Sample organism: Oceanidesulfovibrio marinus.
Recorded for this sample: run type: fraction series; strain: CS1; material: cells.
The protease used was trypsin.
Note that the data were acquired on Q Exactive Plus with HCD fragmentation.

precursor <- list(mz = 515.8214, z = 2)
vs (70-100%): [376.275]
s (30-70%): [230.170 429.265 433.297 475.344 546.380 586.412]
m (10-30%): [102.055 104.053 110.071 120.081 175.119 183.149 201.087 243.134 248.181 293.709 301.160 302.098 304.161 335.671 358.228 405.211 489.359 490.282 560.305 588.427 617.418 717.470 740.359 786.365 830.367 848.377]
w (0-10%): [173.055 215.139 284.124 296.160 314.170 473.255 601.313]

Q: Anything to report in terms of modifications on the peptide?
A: Yes, it has a TMT 6/10/11-plex tag on K7.

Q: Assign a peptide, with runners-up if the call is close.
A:
1. EALEIVK(+229.16) | almost certain

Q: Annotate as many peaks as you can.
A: 102.055 -> a1, 201.087 -> b2, 230.170 -> tag ion, 296.160 -> b3-H2O, 314.170 -> b3, 376.275 -> y1, 475.344 -> y2, 588.427 -> y3, 717.470 -> y4

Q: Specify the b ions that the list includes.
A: b2 and b3.

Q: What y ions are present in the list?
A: y1, y2, y3 and y4.